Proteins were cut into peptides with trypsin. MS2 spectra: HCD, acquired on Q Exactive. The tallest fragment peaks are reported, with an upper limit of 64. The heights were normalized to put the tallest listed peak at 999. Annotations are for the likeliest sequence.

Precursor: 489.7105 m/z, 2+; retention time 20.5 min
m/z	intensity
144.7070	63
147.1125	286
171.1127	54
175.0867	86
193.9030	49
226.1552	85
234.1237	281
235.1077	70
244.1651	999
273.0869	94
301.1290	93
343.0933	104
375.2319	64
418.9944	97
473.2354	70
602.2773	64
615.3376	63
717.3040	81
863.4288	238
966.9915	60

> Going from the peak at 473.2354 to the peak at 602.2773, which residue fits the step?
gap=129.0419; residue=glutamate (E); residue mass=129.0426

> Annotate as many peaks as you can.
  147.11 y1
  226.16 y2-H2O
  234.12 a2
  244.17 y2
  473.24 y4
  602.28 y5
  717.30 y6

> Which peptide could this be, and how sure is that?
NFDENDPK
Assignment confidence: very strong, 99%

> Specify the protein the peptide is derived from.
Rab GDP dissociation inhibitor alpha (GDI1, P31150), residues 149 to 156.

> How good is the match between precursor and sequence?
theoretical_mz=489.7118; error=-2.6 ppm.

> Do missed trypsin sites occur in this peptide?
The peptide contains none.